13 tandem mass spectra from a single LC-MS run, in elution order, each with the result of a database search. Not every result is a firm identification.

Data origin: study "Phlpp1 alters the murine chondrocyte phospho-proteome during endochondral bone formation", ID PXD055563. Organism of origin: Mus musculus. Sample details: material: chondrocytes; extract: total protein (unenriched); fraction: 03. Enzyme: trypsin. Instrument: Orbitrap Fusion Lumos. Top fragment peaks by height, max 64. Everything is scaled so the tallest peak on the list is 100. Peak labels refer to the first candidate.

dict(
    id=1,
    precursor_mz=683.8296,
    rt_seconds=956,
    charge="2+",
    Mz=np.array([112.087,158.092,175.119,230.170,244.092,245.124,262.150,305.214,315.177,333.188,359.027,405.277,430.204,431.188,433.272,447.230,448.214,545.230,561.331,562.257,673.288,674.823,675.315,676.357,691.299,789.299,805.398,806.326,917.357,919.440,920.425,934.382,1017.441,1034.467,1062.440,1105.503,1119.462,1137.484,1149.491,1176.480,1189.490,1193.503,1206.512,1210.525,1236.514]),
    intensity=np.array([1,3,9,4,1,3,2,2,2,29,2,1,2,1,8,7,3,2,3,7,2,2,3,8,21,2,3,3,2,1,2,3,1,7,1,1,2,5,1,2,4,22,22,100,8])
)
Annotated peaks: Imm-R-17 = 112.087, y1-17 = 158.092, y1 = 175.119, internal-QD = 244.092, y2-17 = 245.124, y2 = 262.150, intact tag = 305.214, y3-18 = 315.177, y3 = 333.188, a1 = 405.277, y4-18 = 430.204, y4-17 = 431.188, b1 = 433.272, y4 = 448.214, y5-17 = 545.230, b2 = 561.331, y5 = 562.257, y6-18 = 673.288, precursor-18(2+) = 674.823, precursor-17(2+) = 675.315, b3 = 676.357, y6 = 691.299, y7-17 = 789.299, b4 = 805.398, y7 = 806.326, y8-17 = 917.357, b5 = 919.440, y8 = 934.382, b6-17 = 1017.441, b6 = 1034.467, b7 = 1105.503
Assignment: [TMTpro]-QQDENN[Deamidated]ASR (90%); or [TMTpro]-QQDEN[Deamidated]NASR (10%)
Backbone bonds with an ion: 8 of 8 | Residues whose order the peaks leave open: none

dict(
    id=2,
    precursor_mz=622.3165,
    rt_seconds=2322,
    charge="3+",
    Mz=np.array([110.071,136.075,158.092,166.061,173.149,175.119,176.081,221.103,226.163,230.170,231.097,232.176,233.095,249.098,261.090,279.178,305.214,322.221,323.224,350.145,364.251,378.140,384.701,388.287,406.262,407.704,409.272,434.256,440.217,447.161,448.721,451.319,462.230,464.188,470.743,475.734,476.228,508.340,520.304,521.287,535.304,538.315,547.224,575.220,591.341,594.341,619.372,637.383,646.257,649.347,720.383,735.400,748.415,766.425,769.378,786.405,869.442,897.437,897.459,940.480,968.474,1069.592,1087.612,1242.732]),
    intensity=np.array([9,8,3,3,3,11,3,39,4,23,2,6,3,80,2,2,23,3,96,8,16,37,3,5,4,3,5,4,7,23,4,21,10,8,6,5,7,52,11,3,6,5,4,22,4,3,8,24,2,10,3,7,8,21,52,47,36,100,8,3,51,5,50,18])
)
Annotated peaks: Imm-H = 110.071, y1(2+) = 226.163, internal-ME-28 = 233.095, internal-ME = 261.090, intact tag = 305.214, b4-18(2+) = 384.701, b5-18(2+) = 440.217, y1 = 451.319, b6-18(2+) = 475.734, b6-17(2+) = 476.228, y2 = 508.340, y3-18 = 619.372, y3 = 637.383, y4-18 = 748.415, y4 = 766.425, b4-17 = 769.378, b4 = 786.405, a5 = 869.442, b5 = 897.437, y5 = 897.459, a6 = 940.480, b6 = 968.474
Assignment: [TMTpro]-QHESQ[Ammonia-loss]AMEEGK[TMTpro] (40%); or [TMTpro]-Q[Ammonia-loss]HESQAMEEGK[TMTpro] (30%)

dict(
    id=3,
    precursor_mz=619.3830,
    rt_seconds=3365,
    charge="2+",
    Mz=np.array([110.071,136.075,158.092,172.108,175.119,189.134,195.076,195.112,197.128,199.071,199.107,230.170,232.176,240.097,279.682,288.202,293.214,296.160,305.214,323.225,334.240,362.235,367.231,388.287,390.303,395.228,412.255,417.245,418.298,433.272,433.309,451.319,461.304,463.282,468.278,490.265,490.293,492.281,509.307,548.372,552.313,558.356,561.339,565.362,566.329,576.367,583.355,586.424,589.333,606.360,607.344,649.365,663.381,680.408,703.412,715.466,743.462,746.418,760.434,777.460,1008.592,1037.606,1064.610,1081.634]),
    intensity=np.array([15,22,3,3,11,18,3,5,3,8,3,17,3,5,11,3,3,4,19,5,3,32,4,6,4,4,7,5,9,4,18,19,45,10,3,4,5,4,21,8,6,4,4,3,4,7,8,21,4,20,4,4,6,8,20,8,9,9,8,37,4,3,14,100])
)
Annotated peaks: y1-17 = 172.108, y1 = 189.134, y2 = 288.202, internal-PPT = 296.160, intact tag = 305.214, a1 = 334.240, b1 = 362.235, internal-PPTV = 395.228, a2 = 433.309, b2 = 461.304, internal-PPPPT = 490.265, internal-PPPTV = 492.281, b3 = 558.356, y5-17 = 566.329, y5 = 583.355, internal-PPPPTV = 589.333, y6-17 = 663.381, y6 = 680.408, y7-17 = 760.434, y7 = 777.460
Assignment: [TMTpro]-GVPPPPTVR[Methyl] (90%)
Backbone bonds with an ion: 6 of 8 | Residues whose order the peaks leave open: P5-T7

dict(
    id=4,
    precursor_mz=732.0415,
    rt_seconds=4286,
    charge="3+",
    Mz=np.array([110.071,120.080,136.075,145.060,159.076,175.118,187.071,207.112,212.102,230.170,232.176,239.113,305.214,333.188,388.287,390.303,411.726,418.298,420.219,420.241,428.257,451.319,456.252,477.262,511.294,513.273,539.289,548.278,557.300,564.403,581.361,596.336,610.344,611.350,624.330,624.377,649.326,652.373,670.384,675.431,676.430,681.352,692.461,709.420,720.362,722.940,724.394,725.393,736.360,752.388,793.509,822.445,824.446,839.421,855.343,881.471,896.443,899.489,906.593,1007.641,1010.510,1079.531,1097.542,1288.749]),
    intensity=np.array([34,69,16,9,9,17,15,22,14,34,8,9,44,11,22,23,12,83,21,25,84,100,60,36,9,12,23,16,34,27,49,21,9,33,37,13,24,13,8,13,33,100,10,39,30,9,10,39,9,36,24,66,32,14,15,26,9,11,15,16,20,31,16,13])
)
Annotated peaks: Imm-F = 120.080, Imm-Y = 136.075, intact tag = 305.214, a1 = 390.303, y4(2+) = 411.726, b1 = 418.298, y1 = 451.319, b2 = 581.361, y2 = 611.350, b3 = 709.420, y3 = 725.393, y4 = 822.445, b4 = 824.446, b5 = 881.471, b6 = 1010.510, b7-18 = 1079.531, b7 = 1097.542
Assignment: [TMTpro]-IYQN[Deamidated]GESFQPNC[Carbamidomethyl]K[TMTpro] (99%)
Backbone bonds with an ion: 11 of 12 | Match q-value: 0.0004 | Residues whose order the peaks leave open: F8-Q9

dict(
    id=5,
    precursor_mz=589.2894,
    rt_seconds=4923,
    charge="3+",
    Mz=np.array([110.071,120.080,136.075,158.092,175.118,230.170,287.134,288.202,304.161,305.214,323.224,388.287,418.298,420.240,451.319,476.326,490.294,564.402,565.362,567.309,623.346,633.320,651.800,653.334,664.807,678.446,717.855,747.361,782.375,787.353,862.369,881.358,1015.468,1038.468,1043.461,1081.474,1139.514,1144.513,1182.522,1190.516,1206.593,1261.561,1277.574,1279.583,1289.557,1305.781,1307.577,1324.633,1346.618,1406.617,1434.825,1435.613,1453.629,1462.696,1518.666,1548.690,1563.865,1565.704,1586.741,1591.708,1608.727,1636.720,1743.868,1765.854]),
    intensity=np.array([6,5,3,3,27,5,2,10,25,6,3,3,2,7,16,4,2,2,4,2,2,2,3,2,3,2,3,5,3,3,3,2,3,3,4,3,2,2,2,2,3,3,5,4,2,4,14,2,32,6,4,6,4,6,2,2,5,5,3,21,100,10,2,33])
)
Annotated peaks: Imm-F = 120.080, y1-17 = 158.092, y1 = 175.118, y2-17 = 287.134, y2 = 304.161, intact tag = 305.214, b1 = 420.240, b2 = 567.309, y5 = 633.320, y11-18(2+) = 664.807, y6 = 747.361, y7-17 = 881.358, y9-17 = 1081.474, y10-17 = 1182.522, y11 = 1346.618, b10 = 1462.696, precursor = 1765.854
Assignment: [TMTpro]-DFTSLENTVEER, carrying a sodium ion in place of a proton (+21.982 Da) at an undetermined site (90%)

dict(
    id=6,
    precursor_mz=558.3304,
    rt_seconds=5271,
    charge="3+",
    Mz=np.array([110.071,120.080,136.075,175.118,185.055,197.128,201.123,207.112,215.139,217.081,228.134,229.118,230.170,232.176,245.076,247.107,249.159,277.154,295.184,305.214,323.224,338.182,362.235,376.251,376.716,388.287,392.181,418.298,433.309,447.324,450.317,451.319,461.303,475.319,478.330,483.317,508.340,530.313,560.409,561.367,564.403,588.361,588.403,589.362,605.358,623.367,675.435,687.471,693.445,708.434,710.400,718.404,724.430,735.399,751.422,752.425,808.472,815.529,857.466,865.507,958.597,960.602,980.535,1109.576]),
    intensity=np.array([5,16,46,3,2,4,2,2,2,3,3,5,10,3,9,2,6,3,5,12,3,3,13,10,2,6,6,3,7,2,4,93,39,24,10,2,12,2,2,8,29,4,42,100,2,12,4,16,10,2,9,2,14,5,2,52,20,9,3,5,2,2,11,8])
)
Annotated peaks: Imm-Y = 136.075, internal-LN[Deamidated]-28 = 201.123, internal-N[Deamidated]E-28 = 217.081, internal-VQ = 228.134, internal-LN[Deamidated] = 229.118, internal-N[Deamidated]E = 245.076, internal-YL-28 = 249.159, internal-YL = 277.154, intact tag = 305.214, b1 = 362.235, internal-YLN[Deamidated] = 392.181, a2 = 433.309, y1 = 451.319, b2 = 461.303, a3 = 561.367, y2 = 564.403, b3 = 589.362, y3-18 = 675.435, y3 = 693.445, a4 = 724.430, b4-17 = 735.399, b4 = 752.425, y4 = 808.472, b5 = 865.507, b6 = 980.535, b7 = 1109.576
Assignment: [TMTpro]-GVQYLN[Deamidated]EIK[TMTpro] (99%)
Backbone bonds with an ion: 8 of 8 | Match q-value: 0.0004 | Residues whose order the peaks leave open: none

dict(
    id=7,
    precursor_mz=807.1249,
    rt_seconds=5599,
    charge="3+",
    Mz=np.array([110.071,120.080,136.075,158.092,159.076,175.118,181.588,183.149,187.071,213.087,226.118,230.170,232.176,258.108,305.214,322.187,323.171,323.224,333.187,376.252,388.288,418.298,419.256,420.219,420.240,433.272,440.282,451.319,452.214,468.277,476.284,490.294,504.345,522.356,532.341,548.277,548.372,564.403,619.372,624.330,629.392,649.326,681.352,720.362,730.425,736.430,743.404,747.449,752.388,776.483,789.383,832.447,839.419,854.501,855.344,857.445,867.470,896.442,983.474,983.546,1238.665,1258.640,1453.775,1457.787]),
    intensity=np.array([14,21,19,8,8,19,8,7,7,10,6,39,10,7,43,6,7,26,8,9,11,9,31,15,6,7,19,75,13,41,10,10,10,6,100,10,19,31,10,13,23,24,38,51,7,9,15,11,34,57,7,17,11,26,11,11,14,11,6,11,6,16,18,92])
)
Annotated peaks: intact tag = 305.214, internal-PPQ = 323.171, b1 = 419.256, y1 = 451.319, internal-PPQE = 452.214, a2 = 504.345, b2 = 532.341, y2 = 564.403, b3 = 629.392, y4 = 776.483, b5 = 854.501, b6 = 983.546, b8 = 1258.640
Assignment: [TMTpro]-NLPPQEQM[Oxidation]ISALPDIK[TMTpro] via the M+1 peak (99%)
Backbone bonds with an ion: 9 of 15 | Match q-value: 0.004 | Residues whose order the peaks leave open: P4-Q5, Q7-M8, I9-L12, P13-D14

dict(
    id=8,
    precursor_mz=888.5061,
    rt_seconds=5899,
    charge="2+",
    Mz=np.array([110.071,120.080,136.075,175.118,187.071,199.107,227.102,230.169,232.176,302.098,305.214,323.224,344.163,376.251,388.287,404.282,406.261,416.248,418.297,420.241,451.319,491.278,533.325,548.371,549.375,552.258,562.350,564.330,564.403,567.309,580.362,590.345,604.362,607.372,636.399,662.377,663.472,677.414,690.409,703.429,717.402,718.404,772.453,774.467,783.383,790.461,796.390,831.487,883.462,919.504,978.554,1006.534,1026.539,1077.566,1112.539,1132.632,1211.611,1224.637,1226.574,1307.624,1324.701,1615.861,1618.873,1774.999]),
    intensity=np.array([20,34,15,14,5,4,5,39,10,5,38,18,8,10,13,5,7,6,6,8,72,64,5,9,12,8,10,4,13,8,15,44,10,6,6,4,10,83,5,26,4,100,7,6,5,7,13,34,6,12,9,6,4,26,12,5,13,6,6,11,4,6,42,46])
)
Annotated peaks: Imm-F = 120.080, intact tag = 305.214, y1 = 451.319, y2 = 564.403, b2 = 567.309, y3 = 663.472, b4 = 783.383, b7 = 1112.539, b8 = 1211.611, b9 = 1324.701, precursor = 1774.999
Assignment: [TMTpro]-FDSESLEVLK[TMTpro] via the M+1 peak (99%)
Backbone bonds with an ion: 5 of 9 | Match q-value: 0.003 | Residues whose order the peaks leave open: F1-D2, S3-E4, S5-E7

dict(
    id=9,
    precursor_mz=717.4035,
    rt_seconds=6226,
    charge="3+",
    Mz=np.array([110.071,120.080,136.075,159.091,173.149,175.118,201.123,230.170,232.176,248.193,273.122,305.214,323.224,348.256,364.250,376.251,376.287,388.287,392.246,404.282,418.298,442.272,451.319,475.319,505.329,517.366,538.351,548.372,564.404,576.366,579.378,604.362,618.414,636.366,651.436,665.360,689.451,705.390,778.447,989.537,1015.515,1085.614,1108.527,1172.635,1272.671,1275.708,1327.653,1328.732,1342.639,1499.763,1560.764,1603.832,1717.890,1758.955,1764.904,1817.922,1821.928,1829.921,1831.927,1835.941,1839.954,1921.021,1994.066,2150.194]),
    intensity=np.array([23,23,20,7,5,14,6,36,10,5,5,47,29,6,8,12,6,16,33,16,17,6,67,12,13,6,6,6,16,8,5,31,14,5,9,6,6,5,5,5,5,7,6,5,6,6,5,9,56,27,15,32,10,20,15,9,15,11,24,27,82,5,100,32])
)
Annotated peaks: Imm-F = 120.080, intact tag = 305.214, a1 = 364.250, b1 = 392.246, y1 = 451.319, y2 = 538.351, b3 = 636.366, y3 = 651.436, b4-18 = 705.390, y7 = 1085.614, y8 = 1172.635, y10 = 1328.732, b12 = 1499.763, y14 = 1758.955, precursor = 2150.194
Assignment: [TMTpro]-SPFSVGVSPSLDLSK[TMTpro] plus a sodium ion in place of a proton (+21.982 Da), site not determined (90%)

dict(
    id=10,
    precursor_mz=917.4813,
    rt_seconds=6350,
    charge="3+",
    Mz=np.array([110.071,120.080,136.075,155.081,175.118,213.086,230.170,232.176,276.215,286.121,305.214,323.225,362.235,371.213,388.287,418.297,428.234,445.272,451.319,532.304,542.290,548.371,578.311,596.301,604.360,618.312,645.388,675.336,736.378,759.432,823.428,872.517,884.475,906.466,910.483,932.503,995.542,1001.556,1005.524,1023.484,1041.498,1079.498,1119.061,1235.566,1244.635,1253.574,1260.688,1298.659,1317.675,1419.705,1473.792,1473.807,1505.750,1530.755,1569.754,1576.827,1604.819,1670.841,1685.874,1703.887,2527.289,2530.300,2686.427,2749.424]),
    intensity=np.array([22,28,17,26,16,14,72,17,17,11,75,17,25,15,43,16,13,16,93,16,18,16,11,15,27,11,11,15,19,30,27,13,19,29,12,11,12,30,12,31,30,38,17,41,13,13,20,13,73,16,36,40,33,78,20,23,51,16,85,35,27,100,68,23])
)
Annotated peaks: Imm-F = 120.080, intact tag = 305.214, b1 = 362.235, b2-64 = 445.272, y1 = 451.319, b3-64 = 532.304, b3 = 596.301, b4-64 = 645.388, b5-64 = 759.432, b5 = 823.428, b6-64 = 872.517, y5 = 906.466, b7-64 = 1001.556, y6 = 1005.524, y9 = 1260.688, y11 = 1473.807, b12-17 = 1530.755, y13 = 1685.874
Assignment: [TMTpro]-GM[Oxidation]SLNLEPDNVGVVVFGNDK[TMTpro] with a sodium ion in place of a proton (+21.982 Da); the site is not settled (40%)

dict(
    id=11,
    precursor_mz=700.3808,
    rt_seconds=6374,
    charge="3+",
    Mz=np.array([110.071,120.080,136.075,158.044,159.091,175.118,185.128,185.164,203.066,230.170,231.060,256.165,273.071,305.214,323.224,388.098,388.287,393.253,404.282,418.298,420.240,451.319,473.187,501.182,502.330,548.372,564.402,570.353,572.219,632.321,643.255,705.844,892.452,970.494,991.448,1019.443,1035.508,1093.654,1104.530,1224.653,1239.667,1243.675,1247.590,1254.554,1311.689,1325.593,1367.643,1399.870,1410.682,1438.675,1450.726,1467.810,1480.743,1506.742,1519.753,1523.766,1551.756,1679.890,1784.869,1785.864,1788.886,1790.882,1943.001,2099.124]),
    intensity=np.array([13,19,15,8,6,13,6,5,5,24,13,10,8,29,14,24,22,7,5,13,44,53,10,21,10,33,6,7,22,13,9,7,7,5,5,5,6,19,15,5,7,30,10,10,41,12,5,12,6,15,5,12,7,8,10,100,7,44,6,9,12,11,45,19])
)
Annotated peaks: Imm-W = 159.091, intact tag = 305.214, b1 = 420.240, y1 = 451.319, y2 = 548.372, b3 = 632.321, y7 = 1093.654, b8 = 1254.554, b9 = 1325.593, a10 = 1410.682, b10 = 1438.675, y10 = 1467.810, a11 = 1523.766, b11 = 1551.756, y12 = 1679.890, precursor = 2099.124
Assignment: [TMTpro]-DPDSWTPEALIPK[TMTpro], carrying a sodium ion in place of a proton (+21.982 Da) at an undetermined site (90%)

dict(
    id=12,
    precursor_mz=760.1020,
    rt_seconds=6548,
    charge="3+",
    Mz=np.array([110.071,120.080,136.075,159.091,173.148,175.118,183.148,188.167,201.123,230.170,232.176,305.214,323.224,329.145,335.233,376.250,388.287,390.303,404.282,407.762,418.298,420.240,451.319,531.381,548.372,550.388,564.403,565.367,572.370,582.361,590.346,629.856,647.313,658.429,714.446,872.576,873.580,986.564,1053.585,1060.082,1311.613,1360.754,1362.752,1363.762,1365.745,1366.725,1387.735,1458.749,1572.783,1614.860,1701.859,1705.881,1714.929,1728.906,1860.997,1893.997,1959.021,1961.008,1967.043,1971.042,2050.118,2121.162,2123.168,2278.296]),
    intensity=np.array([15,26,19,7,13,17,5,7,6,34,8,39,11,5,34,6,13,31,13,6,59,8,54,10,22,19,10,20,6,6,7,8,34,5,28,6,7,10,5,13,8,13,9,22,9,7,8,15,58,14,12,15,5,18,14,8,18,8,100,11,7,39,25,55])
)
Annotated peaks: Imm-F = 120.080, intact tag = 305.214, a1 = 390.303, b1 = 418.298, y1 = 451.319, y2 = 550.388, b2 = 565.367, y10 = 1387.735, y13 = 1614.860, b14 = 1728.906, y15 = 1860.997, precursor = 2278.296
Assignment: [TMTpro]-IFVGGLSANTVVEDVK[TMTpro] + a sodium ion in place of a proton (+21.982 Da) (site open) (35%)

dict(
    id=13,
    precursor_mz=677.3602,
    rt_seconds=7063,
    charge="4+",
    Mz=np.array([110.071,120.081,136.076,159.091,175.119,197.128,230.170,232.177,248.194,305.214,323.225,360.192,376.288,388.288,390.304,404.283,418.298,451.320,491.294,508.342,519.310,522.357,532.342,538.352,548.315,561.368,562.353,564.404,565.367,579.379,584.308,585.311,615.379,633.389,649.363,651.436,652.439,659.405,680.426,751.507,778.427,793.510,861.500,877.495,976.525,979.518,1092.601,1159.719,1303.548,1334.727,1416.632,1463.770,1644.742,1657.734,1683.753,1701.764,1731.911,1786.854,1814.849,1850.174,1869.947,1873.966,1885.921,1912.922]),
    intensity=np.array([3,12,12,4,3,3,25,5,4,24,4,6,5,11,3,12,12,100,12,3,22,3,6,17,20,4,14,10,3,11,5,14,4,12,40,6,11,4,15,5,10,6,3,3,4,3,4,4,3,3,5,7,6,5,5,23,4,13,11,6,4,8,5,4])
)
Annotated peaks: intact tag = 305.214, a1 = 390.304, b1 = 418.298, y1 = 451.320, b3 = 532.342, y2-18 = 561.368, y2-17 = 562.353, y2 = 579.379, b4-18 = 615.379, b4 = 633.389, y3 = 680.426, y4 = 793.510, b6 = 861.500, b7 = 976.525, b9 = 1303.548, b10 = 1416.632, b12 = 1644.742, b13-18 = 1683.753, b13 = 1701.764, a14 = 1786.854, b14 = 1814.849
Assignment: [TMTpro]-LGGTIDDC[Carbamidomethyl]ELVEGLVLTQK[TMTpro], carrying a calcium ion in place of two protons (+37.947 Da) at an undetermined site (90%)